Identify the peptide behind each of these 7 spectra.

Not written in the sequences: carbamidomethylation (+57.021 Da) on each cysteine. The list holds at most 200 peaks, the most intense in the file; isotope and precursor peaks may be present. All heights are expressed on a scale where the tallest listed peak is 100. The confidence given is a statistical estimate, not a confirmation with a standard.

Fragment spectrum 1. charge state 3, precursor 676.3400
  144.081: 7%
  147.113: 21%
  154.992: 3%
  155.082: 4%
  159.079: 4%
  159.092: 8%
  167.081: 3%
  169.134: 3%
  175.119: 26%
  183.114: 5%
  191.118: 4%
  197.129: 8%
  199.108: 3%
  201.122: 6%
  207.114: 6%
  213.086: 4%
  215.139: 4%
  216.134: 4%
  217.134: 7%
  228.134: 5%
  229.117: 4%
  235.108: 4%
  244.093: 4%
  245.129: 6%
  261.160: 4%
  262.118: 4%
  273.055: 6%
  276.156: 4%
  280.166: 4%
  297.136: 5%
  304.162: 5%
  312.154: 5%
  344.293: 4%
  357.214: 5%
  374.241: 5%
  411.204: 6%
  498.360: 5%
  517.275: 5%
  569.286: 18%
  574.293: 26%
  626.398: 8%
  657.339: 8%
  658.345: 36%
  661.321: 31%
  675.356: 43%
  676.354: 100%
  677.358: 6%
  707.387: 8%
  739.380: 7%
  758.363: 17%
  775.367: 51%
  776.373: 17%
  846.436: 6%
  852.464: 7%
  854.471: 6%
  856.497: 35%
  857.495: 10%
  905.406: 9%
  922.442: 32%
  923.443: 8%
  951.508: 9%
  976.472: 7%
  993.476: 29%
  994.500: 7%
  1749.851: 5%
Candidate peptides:
  QWLIDTLYAFNSGNVER isolated at M+1, probability 90%
PTMs: none; Species: Homo sapiens; Residues whose order the peaks leave open: Q1-Y8, N14-V15
Peaks accounted for: 159.09 [immonium W], 175.12 [y1], 197.13 [internal TL-H2O], 201.12 [internal ID-CO], 207.11 [internal YA-CO], 215.14 [internal TL], 229.12 [internal ID], 235.11 [internal YA], 262.12 [internal FN], 297.14 [b2-H2O], 304.16 [y2], 411.20 [b3-NH3], 517.28 [y4], 574.29 [y5], 661.32 [y6], 739.38 [b6-H2O], 775.37 [y7], 776.37 [y7 13C], 852.46 [b7-H2O], 905.41 [y8-NH3], 922.44 [y8], 923.44 [y8 13C], 993.48 [y9]

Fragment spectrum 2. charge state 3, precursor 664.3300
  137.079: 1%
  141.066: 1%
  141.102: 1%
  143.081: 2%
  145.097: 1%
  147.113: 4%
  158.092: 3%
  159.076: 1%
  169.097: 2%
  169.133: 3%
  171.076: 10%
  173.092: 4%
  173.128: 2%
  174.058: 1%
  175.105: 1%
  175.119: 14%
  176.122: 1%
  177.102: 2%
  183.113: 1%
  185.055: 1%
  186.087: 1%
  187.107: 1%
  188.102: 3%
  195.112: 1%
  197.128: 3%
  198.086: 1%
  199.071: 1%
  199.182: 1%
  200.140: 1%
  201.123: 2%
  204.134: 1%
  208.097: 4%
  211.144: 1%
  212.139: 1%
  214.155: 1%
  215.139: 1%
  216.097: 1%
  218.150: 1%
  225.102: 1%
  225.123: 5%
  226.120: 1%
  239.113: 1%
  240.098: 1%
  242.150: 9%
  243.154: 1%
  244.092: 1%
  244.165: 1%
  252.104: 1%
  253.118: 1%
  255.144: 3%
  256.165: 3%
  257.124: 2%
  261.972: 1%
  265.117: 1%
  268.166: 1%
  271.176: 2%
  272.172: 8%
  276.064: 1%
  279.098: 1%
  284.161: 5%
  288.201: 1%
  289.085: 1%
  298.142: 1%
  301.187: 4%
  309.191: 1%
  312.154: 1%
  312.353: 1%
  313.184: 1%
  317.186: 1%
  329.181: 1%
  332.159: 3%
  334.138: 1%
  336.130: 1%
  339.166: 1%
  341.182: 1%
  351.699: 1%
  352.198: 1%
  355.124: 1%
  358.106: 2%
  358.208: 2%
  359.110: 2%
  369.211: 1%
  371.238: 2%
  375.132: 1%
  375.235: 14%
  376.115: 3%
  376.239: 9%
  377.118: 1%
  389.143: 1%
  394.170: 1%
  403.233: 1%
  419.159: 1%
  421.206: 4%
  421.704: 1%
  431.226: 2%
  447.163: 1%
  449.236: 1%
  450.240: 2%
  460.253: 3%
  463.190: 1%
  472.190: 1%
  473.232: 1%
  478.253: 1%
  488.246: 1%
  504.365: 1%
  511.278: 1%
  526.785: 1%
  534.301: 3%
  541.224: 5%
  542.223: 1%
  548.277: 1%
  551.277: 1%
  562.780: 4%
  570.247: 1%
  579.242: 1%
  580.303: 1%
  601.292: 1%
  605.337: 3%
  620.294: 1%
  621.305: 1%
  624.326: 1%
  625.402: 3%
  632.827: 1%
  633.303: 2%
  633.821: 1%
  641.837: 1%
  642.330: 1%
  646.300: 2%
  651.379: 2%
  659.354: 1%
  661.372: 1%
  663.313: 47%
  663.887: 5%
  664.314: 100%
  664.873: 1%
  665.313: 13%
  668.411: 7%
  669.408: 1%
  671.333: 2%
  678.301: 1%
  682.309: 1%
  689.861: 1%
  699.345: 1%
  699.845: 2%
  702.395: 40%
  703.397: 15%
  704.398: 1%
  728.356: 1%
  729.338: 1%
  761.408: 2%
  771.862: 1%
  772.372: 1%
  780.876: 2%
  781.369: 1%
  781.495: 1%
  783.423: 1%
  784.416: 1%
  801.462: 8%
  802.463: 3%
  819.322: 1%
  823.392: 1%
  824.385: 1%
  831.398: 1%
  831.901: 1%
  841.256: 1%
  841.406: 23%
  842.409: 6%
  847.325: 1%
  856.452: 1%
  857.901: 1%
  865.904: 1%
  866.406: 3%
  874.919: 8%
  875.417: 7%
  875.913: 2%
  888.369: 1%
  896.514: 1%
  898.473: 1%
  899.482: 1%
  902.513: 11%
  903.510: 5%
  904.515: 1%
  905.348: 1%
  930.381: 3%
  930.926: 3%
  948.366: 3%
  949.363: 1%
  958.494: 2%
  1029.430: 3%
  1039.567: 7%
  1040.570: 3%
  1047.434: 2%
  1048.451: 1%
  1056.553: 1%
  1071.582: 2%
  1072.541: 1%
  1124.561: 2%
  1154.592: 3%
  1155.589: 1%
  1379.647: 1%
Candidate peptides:
  IQSTYDQDHTVPAYVPR isolated at M+1, probability 90%
PTMs: none; Species: Homo sapiens; Residues whose order the peaks leave open: I1-Q2
Peaks accounted for: 141.10 [internal PA-CO], 158.09 [y1-NH3], 169.10 [internal PA], 169.13 [internal VP-CO], 173.13 [internal TV-CO], 175.12 [y1], 176.12 [y1 13C], 183.11 [internal TV-H2O], 188.10 [internal QS-CO], 197.13 [internal VP], 198.09 [internal QS-H2O], 201.12 [internal TV], 214.16 [a2], 216.10 [internal QS], 225.12 [b2-NH3], 239.11 [internal HT], 242.15 [b2], 243.15 [b2 13C], 244.09 [internal DQ], 255.14 [y2-NH3], 265.12 [internal TY], 268.17 [internal VPA], 272.17 [y2], 279.10 [internal YD], 301.19 [a3], 312.15 [b3-NH3], 329.18 [b3], 332.16 [internal PAY], 351.70 [y6++], 352.20 [y6++ 13C], 369.21 [internal TVPA], 371.24 [y3], 431.23 [internal VPAY], 511.28 [y9-H2O++], 534.30 [y4], 605.34 [y5], 632.83 [y11-H2O++], 641.84 [y11++], 699.35 [y12++], 699.85 [y12++ 13C], 702.40 [y6], 703.40 [y6 13C], 704.40 [y6 13C2], 771.86 [y13-H2O++], 772.37 [y13-NH3++], 780.88 [y13++], 801.46 [y7], 802.46 [y7 13C], 831.40 [y14++], 831.90 [y14++ 13C], 865.90 [y15-H2O++], 866.41 [y15-NH3++], 874.92 [y15++], 875.42 [y15++ 13C], 875.91 [y15++ 13C2], 902.51 [y8], 903.51 [y8 13C], 904.52 [y8 13C2], 1039.57 [y9], 1040.57 [y9 13C], 1154.59 [y10], 1155.59 [y10 13C]

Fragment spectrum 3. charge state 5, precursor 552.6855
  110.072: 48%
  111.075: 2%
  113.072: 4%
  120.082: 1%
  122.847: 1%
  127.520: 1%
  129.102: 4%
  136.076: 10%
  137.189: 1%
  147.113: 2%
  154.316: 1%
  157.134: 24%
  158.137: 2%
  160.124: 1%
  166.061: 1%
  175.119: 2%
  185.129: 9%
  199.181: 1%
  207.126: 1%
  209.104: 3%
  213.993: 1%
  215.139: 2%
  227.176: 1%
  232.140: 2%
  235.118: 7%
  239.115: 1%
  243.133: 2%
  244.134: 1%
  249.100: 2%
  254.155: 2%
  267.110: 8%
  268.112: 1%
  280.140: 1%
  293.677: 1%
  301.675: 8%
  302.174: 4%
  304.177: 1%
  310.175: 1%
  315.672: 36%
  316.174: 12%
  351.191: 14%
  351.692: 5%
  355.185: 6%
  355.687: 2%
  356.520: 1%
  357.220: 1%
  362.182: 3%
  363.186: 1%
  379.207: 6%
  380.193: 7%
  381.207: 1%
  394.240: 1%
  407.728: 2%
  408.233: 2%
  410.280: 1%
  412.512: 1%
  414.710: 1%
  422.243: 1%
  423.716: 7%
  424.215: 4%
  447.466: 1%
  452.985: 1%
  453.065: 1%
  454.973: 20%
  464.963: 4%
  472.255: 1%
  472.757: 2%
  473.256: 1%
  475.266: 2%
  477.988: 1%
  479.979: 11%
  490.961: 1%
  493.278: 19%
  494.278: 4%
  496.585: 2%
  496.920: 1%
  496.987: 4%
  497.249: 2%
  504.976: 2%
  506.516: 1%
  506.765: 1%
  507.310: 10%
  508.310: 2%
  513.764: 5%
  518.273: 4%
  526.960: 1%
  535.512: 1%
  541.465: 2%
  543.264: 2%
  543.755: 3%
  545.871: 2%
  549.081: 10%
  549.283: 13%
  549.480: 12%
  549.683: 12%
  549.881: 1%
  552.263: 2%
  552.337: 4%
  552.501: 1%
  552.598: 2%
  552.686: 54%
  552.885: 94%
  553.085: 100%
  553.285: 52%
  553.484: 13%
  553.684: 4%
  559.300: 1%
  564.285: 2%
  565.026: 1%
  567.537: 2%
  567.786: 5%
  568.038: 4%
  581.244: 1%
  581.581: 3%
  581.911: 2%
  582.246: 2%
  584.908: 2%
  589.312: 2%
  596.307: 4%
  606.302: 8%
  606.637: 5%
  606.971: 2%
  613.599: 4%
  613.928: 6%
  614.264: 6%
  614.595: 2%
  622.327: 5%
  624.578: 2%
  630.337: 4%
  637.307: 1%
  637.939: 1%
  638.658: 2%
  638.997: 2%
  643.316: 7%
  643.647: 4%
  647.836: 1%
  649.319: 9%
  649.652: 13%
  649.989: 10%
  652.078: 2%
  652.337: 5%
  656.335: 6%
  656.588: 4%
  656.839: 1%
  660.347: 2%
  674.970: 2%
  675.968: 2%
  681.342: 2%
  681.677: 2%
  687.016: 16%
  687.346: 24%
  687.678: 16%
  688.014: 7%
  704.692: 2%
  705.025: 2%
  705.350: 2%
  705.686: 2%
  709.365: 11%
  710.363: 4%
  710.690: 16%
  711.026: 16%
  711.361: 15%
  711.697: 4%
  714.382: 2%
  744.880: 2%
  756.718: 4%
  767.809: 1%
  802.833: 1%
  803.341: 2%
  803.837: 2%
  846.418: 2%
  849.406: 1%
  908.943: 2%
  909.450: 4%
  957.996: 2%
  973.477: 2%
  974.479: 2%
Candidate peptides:
  HEILHALETLDRLDQEHSDKFGR, probability 99%
PTMs: none; Species: Homo sapiens; Residues whose order the peaks leave open: H1-E2, T9-D11, R12-E16
Peaks accounted for: 110.07 [immonium H], 111.08 [immonium H 13C], 120.08 [immonium F], 157.13 [internal AL-CO], 158.14 [internal AL-CO 13C], 175.12 [y1], 185.13 [internal AL], 199.18 [internal IL-CO], 209.10 [internal HA], 215.14 [internal TL], 227.18 [internal IL], 232.14 [y2], 239.12 [a2], 243.13 [internal EI], 244.13 [internal EI 13C], 249.10 [b2-H2O], 254.16 [y4++], 267.11 [b2], 268.11 [b2 13C], 315.67 [b5++], 316.17 [b5++ 13C], 351.19 [b6++], 351.69 [b6++ 13C], 355.19 [y6++], 355.69 [y6++ 13C], 362.18 [b3-H2O], 363.19 [b3-H2O 13C], 379.21 [y3], 380.19 [b3], 407.73 [b7++], 408.23 [b7++ 13C], 414.71 [y7-H2O++], 423.72 [y7++], 424.22 [y7++ 13C], 472.26 [b8++], 475.27 [b4-H2O], 493.28 [b4], 494.28 [b4 13C], 496.59 [y12+++], 496.92 [y12+++ 13C], 507.31 [y4], 508.31 [y4 13C], 513.76 [b9-H2O++], 543.26 [y9-H2O++], 543.76 [y9-NH3++], 549.08 [precursor-H2O^5], 549.28 [precursor-NH3^5], 549.48 [precursor-NH3^5 13C], 549.68 [precursor-NH3^5 13C2], 549.88 [precursor-NH3^5 13C3], 552.69 [precursor^5], 552.89 [precursor^5 13C], 553.09 [precursor^5 13C2], 553.29 [precursor^5 13C3], 606.30 [y15+++], 606.64 [y15+++ 13C], 606.97 [y15+++ 13C2], 622.33 [y5], 630.34 [b5], 638.66 [b16+++], 639.00 [b16+++ 13C], 649.32 [y16+++], 649.65 [y16+++ 13C], 649.99 [y16+++ 13C2], 687.02 [y17+++], 687.35 [y17+++ 13C], 687.68 [y17+++ 13C2], 688.01 [y17+++ 13C3], 709.37 [y6], 710.36 [y6 13C], 710.69 [y18+++], 711.03 [y18+++ 13C], 711.36 [y18+++ 13C2], 711.70 [y18+++ 13C3], 846.42 [y7], 908.94 [y15++], 909.45 [y15++ 13C], 973.48 [y16++]

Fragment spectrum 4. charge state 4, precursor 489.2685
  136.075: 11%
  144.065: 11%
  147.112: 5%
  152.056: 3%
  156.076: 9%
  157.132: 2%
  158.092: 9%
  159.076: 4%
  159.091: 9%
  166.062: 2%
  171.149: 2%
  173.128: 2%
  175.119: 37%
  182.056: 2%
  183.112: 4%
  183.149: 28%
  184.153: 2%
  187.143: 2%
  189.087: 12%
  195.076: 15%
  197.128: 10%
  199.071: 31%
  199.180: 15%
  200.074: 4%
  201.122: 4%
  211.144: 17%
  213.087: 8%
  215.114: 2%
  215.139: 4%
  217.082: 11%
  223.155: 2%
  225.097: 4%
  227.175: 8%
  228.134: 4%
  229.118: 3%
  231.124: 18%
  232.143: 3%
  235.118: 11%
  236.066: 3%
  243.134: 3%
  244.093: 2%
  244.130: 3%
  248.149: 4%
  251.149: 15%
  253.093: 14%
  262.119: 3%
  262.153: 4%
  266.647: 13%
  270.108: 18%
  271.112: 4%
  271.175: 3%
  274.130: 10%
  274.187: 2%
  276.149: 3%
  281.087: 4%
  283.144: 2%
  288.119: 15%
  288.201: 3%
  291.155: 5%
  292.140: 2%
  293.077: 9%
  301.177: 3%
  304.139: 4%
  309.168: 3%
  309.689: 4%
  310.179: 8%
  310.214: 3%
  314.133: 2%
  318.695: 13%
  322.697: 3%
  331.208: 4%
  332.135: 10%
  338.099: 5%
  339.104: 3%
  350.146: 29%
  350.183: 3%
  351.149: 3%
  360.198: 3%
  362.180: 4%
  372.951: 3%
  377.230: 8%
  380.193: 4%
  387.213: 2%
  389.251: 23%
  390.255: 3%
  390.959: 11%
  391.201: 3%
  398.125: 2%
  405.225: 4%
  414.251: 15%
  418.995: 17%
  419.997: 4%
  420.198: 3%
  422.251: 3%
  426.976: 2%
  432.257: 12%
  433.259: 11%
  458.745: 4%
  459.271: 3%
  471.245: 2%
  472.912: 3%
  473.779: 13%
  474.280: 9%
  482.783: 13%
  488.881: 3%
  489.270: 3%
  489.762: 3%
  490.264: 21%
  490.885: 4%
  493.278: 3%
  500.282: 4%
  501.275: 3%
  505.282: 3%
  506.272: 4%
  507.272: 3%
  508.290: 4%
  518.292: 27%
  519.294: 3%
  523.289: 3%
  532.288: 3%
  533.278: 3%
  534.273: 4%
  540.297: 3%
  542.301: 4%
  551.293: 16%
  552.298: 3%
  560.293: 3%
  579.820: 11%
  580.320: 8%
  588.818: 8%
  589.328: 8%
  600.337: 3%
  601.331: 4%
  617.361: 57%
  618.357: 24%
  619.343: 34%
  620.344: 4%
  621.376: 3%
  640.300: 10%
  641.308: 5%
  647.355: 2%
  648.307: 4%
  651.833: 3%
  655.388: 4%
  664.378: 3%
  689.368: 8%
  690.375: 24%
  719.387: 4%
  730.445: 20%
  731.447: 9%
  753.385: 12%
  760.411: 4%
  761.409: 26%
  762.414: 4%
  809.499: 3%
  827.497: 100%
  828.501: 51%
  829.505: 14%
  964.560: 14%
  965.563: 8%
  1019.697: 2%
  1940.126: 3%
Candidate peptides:
  (carb)-KHLEINPDHPIVETLR, probability 99%
PTMs: carbamylation on the N-terminus; Species: Homo sapiens; Residues whose order the peaks leave open: K1-H2
Peaks accounted for: 158.09 [y1-NH3], 175.12 [y1], 271.18 [y2-NH3], 276.15 [b4++], 288.20 [y2], 291.16 [b2-H2O], 292.14 [b2-NH3], 309.17 [b2], 310.21 [internal PIV], 350.15 [internal PDH], 351.15 [internal PDH 13C], 362.18 [internal HLE-H2O], 380.19 [internal HLE], 389.25 [y3], 390.26 [y3 13C], 405.23 [b3-NH3], 414.25 [y7++], 422.25 [b3], 473.78 [y8-H2O++], 474.28 [y8-H2O++ 13C], 482.78 [y8++], 489.27 [precursor++++], 493.28 [internal HLEI], 500.28 [y4-H2O], 518.29 [y4], 519.29 [y4 13C], 533.28 [b4-H2O], 534.27 [b4-NH3], 540.30 [y9++], 551.29 [b4], 552.30 [b4 13C], 579.82 [y10-H2O++], 580.32 [y10-H2O++ 13C], 588.82 [y10++], 600.34 [y5-NH3], 617.36 [y5], 647.36 [b5-NH3], 664.38 [b5], 730.45 [y6], 731.45 [y6 13C], 760.41 [b6-H2O], 827.50 [y7], 828.50 [y7 13C], 829.51 [y7 13C2], 964.56 [y8], 965.56 [y8 13C]

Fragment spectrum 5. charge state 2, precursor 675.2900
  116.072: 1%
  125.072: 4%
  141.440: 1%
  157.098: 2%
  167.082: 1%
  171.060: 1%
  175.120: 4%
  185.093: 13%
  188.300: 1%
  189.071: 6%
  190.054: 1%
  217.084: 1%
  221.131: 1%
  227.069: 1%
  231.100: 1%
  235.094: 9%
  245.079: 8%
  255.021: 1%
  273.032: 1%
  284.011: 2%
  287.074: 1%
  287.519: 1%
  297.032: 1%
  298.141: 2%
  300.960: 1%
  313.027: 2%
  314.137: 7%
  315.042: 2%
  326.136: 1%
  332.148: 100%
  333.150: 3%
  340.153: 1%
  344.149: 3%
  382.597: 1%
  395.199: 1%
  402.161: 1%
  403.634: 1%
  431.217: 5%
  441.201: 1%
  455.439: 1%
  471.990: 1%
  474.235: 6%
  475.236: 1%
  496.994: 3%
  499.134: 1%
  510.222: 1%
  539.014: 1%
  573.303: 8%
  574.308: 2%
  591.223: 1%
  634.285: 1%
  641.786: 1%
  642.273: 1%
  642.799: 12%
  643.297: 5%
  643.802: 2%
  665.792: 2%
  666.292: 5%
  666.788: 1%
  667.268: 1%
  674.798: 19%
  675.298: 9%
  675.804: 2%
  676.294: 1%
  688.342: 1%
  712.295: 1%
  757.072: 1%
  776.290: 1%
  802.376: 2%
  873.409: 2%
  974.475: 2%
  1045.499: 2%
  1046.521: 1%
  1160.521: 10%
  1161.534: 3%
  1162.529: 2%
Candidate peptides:
  (ac)-M(ox)DATANDVPSDR, probability 99%
PTMs: acetylation on the N-terminus and oxidation on M1; Species: Homo sapiens; Residues whose order the peaks leave open: A3-T4, N6-D7, P9-D11
Peaks accounted for: 175.12 [y1], 190.05 [b1], 287.07 [b2-H2O], 474.24 [y4], 475.24 [y4 13C], 573.30 [y5], 574.31 [y5 13C], 666.29 [precursor-H2O++], 666.79 [precursor-H2O++ 13C], 802.38 [y7], 873.41 [y8], 1045.50 [y10], 1160.52 [y11], 1161.53 [y11 13C], 1162.53 [y11 13C2]

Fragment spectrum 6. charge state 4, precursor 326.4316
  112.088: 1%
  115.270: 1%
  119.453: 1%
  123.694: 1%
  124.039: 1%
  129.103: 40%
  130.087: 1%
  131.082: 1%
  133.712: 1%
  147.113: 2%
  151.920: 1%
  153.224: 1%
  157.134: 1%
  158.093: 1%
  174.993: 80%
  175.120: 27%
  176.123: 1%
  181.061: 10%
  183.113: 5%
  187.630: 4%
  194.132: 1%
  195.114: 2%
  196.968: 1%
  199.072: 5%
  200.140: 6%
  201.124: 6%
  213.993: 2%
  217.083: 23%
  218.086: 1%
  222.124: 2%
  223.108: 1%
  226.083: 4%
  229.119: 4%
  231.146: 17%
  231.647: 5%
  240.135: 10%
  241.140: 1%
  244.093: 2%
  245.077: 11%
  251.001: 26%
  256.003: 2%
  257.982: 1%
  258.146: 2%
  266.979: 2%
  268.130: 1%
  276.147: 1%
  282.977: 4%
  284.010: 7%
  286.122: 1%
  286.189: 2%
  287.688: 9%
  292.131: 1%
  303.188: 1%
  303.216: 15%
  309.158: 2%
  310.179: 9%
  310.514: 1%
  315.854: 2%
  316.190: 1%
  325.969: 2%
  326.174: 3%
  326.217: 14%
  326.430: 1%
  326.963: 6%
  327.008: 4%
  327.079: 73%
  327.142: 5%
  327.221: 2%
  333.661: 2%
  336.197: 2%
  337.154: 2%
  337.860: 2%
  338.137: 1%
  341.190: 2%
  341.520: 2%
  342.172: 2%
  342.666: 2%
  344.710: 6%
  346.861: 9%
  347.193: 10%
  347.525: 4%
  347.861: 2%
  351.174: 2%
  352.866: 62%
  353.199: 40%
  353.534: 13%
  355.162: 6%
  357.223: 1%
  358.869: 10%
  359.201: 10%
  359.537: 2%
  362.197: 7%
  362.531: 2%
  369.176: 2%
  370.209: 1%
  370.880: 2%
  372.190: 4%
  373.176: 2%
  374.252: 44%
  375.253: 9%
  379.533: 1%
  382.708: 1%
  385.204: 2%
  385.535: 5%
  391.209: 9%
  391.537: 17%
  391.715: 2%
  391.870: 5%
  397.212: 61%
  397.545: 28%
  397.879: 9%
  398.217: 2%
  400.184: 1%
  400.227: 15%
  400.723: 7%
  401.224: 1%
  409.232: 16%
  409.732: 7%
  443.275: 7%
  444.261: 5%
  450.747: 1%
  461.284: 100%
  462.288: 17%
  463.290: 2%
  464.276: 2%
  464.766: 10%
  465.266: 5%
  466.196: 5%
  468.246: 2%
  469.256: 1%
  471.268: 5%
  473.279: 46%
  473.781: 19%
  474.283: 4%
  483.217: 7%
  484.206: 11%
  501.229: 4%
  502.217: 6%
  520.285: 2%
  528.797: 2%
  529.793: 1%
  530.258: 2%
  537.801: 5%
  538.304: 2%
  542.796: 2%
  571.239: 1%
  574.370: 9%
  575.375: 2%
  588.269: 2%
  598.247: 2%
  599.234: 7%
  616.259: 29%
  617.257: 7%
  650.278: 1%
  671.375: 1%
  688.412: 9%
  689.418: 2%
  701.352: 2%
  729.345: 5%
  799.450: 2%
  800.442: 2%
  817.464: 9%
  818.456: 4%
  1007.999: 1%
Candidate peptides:
  LDEKENLSAKR, probability 99%
PTMs: none; Species: Homo sapiens; Residues whose order the peaks leave open: none
Peaks accounted for: 112.09 [immonium R-NH3], 158.09 [y1-NH3], 175.12 [y1], 176.12 [y1 13C], 187.63 [y3++], 200.14 [internal AK], 201.12 [a2], 217.08 [internal DE-CO], 218.09 [internal DE-CO 13C], 226.08 [internal EN-H2O], 229.12 [b2], 231.15 [y4++], 231.65 [y4++ 13C], 240.14 [internal EK-H2O], 241.14 [internal EK-H2O 13C], 244.09 [internal EN], 245.08 [internal DE], 258.15 [internal EK], 286.19 [y2-NH3], 287.69 [y5++], 303.22 [y2], 315.85 [y8+++], 316.19 [y8+++ 13C], 326.43 [precursor++++], 336.20 [y6-NH3++], 344.71 [y6++], 355.16 [internal DEK-H2O], 357.22 [y3-NH3], 358.87 [y9+++], 359.20 [y9+++ 13C], 359.54 [y9+++ 13C2], 372.19 [internal KEN], 373.18 [internal DEK], 374.25 [y3], 375.25 [y3 13C], 397.21 [y10+++], 397.55 [y10+++ 13C], 397.88 [y10+++ 13C2], 398.22 [y10+++ 13C3], 400.23 [y7-H2O++], 409.23 [y7++], 409.73 [y7++ 13C], 443.28 [y4-H2O], 444.26 [y4-NH3], 461.28 [y4], 462.29 [y4 13C], 463.29 [y4 13C2], 464.28 [y8-H2O++], 464.77 [y8-NH3++], 465.27 [y8-NH3++ 13C], 468.25 [b4-H2O], 473.28 [y8++], 473.78 [y8++ 13C], 474.28 [y8++ 13C2], 501.23 [internal EKEN], 502.22 [internal DEKE], 528.80 [y9-H2O++], 537.80 [y9++], 538.30 [y9++ 13C], 574.37 [y5], 575.38 [y5 13C], 688.41 [y6], 689.42 [y6 13C], 701.35 [a6], 729.35 [b6], 799.45 [y7-H2O]

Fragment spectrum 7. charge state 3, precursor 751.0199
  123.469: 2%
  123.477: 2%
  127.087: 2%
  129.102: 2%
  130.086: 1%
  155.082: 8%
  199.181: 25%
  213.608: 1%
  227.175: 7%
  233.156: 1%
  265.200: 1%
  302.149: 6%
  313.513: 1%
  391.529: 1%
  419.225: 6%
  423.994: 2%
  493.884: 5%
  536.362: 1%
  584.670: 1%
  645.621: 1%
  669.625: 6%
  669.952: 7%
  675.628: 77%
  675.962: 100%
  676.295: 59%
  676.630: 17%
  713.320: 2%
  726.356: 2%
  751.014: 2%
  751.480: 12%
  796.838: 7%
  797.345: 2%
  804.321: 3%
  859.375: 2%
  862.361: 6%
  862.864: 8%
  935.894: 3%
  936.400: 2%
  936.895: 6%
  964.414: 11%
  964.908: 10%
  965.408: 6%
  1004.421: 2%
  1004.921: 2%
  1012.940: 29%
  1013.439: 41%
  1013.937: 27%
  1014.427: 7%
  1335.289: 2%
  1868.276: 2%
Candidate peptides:
  IIPGFMCQGGDFTRHN(deam)GTGGK, probability 85%
  IIPGFMCQ(deam)GGDFTRHNGTGGK, probability 5%
Positional isomers that this scan does not fully resolve.
PTMs: deamidation on N16; Species: Homo sapiens; Residues whose order the peaks leave open: C7-N16, G17-K21
Peaks accounted for for the first candidate: 129.10 [y1-H2O], 130.09 [y1-NH3], 199.18 [a2], 227.18 [b2], 302.15 [internal PGF], 419.23 [y5], 675.63 [y19+++], 675.96 [y19+++ 13C], 676.30 [y19+++ 13C2], 676.63 [y19+++ 13C3], 713.32 [y20+++], 751.01 [precursor+++], 796.84 [y15++], 797.35 [y15++ 13C], 862.36 [y16++], 862.86 [y16++ 13C], 935.89 [y17++], 936.40 [y17++ 13C], 936.90 [b17-NH3++], 964.41 [y18++], 964.91 [y18++ 13C], 965.41 [y18++ 13C2], 1004.42 [y19-NH3++], 1004.92 [y19-NH3++ 13C], 1012.94 [y19++], 1013.44 [y19++ 13C], 1013.94 [y19++ 13C2]

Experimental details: The sample under study is from Homo sapiens. The proteins had been digested by trypsin. Method used for fragmentation: HCD.